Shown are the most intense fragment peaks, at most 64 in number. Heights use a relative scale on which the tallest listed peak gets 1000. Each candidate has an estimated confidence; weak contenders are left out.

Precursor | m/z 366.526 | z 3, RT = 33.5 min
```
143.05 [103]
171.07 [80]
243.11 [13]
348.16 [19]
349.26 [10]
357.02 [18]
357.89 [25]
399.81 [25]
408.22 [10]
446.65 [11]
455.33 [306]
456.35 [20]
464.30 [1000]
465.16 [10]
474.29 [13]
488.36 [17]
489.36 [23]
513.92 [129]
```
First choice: AVEKFDFNK
Match probability: 99%
Modifications: none
Intensity explained: 90%
Source protein: RNA polymerase sigma factor SigA (sigA, P0A0I8)
Position in protein: 171-179
Protein's organism: Staphylococcus aureus
Measured neutral mass: 1096.556 Da
Identified fragments: 399.81 y6++, 464.30 y7++, 513.92 y8++, 171.07 b2+, 455.33 y7-H2O++, 143.05 a2+

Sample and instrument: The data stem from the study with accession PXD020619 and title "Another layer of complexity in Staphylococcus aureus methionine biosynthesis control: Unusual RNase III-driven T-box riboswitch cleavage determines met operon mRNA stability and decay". Organism(s): Staphylococcus aureus subsp. aureus str. Newman. Recorded for this sample: strain: Newman; material: cells; medium: chemically defined medium without methionine; treatment: methionine addition after methionine deprivation; dose: 10 mM methionine; time: 240 min after methionine addition; method: Orbitrap Elite, label-free. Proteolysis: trypsin. The fragments were produced by CID. Fragment masses are of low resolution, good to about 0.5 m/z.